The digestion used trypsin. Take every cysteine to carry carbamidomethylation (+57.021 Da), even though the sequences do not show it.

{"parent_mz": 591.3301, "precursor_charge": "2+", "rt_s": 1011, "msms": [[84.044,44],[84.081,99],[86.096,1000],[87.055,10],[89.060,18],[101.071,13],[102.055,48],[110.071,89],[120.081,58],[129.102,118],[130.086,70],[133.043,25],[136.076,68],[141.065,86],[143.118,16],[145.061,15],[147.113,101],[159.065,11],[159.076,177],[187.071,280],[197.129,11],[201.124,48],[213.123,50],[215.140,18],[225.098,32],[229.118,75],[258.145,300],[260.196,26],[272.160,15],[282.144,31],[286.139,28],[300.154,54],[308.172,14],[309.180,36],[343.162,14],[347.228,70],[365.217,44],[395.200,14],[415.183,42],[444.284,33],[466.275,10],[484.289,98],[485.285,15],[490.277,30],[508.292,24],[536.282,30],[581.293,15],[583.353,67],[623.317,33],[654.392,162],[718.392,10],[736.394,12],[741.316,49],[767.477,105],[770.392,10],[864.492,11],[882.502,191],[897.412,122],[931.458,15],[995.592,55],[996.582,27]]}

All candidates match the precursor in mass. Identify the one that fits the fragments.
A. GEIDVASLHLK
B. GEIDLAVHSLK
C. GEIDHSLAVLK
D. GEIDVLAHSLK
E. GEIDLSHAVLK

GEIDLAVHSLK, choice B.

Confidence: very strong, 99%
Fragment ions:
mz,ion
84.044,imm(E-H2O)
84.081,imm(K-NH3)
86.096,imm(L/I)
102.055,imm(E)
110.071,imm(H)
129.102,y1-H2O
130.086,y1-NH3
147.113,y1
159.076,a2
187.071,b2
201.124,int SL
225.098,int HS
229.118,int ID
260.196,y2
272.160,a3
282.144,b3-H2O
300.154,b3
308.172,int AVH
347.228,y3
415.183,b4
466.275,y4-H2O
484.289,y4
581.293,b6-H2O
583.353,y5
654.392,y6
767.477,y7
864.492,y8-H2O
882.502,y8
995.592,y9